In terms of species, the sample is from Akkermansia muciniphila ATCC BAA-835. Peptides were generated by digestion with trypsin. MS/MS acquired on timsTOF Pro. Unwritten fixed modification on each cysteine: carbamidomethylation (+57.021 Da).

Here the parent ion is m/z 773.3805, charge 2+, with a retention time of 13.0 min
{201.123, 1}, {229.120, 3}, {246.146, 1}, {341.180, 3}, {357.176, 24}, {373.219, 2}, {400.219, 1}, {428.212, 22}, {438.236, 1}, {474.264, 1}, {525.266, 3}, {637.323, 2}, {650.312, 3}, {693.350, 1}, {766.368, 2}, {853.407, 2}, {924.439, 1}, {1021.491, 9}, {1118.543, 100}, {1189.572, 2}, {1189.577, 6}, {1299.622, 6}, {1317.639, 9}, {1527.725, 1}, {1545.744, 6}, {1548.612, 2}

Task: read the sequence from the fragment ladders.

The precursor, m/z 773.3805 with charge state 2+, has neutral mass 1544.746 Da.

Series: y; read from: C-terminus; start: water plus a proton (19.018):
y? 373.219: +354.201 = residues left unassigned
y? 474.264: +101.045 = T
y? 637.323: +163.059 = Y
y? 766.368: +129.045 = E
y? 853.407: +87.039 = S
y? 924.439: +71.032 = A
y? 1021.491: +97.052 = P
y? 1118.543: +97.052 = P
y? 1189.577: +71.034 = A
y? 1317.639: +128.062 = Q
Mass difference, last y ion to MH+: 228.11 = perhaps D + L/I, or E + V (order unknown)

In the b series, reading runs from the N-terminus and begins at a proton (1.007):
b2 229.120: +228.113 = perhaps D + L/I, or E + V, or M + P (order unknown)
b3 357.176: +128.056 = Q
b4 428.212: +71.036 = A
b5 525.266: +97.054 = P
b7 693.350: +168.084 = perhaps A + P (order unknown)

Together the steps give (228.113 Da)QAPPASEYT(354.201 Da), with each open stretch written as its mass.

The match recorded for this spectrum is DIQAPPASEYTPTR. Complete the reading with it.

DI weighs 228.111, for the gap of 228.113.
PTR weighs 354.202, for the gap of 354.201.
The peptide's calculated mass is 1544.747 Da.

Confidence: 0.99
Ions assigned: y3 = 373.22, y4 = 474.26, y5 = 637.32, y6 = 766.37, y7 = 853.41, y8 = 924.44, y9 = 1021.49, y10 = 1118.54, y11 = 1189.58, y12 = 1317.64, b2 = 229.12, b3 = 357.18, b4 = 428.21, b5 = 525.27, b7 = 693.35, y12-H2O = 1299.62, y12-H2O++ = 650.31, a2 = 201.12, a4 = 400.22, precursor = 1545.74